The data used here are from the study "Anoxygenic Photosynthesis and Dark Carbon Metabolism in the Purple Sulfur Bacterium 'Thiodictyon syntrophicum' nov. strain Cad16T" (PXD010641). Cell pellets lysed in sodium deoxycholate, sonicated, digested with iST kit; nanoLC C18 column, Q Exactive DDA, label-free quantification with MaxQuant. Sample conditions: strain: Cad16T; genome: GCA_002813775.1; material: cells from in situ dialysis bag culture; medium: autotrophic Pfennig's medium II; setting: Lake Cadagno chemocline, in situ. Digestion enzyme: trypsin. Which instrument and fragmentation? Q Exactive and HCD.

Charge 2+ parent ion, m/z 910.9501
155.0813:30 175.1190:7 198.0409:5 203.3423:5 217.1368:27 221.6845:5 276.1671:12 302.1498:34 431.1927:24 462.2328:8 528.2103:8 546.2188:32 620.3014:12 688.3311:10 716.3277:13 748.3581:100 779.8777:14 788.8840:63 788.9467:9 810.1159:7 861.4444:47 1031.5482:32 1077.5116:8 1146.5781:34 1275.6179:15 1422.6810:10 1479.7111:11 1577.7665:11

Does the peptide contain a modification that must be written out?
No, none to report.

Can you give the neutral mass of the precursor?
1819.886 Da, found by subtracting 1.00728 from the m/z and multiplying the difference by 2.

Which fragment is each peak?
175.1190 y1 +R, 276.1671 y2 +T, 462.2328 y4 +GE, 620.3014 y6 +GT, 748.3581 y8 +GA, 861.4444 y9 +I, 1031.5482 y11 +GL, 1146.5781 y12 +D, 1275.6179 y13 +E, 1422.6810 y14 +F, 1479.7111 y15 +G, 788.8840 y16++ +P, 779.8777 y16-H2O++, 217.1368 a2, 155.0813 internal PG, 302.1498 internal PGF, 431.1927 internal PGFE, 546.2188 internal PGFED

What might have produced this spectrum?
  MLPGFEDGLIGAGTGETR, probability 0.99

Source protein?
Trigger factor (tig, A0A2K8UC42), residues 196 to 213.

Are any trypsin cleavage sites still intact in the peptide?
None present.

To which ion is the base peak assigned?
mz=748.3581; ion=y8; description=the last 8 residues (GAGTGETR), charge 1+

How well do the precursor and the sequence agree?
With a calculated m/z of 910.9460, the error comes to +4.5 ppm.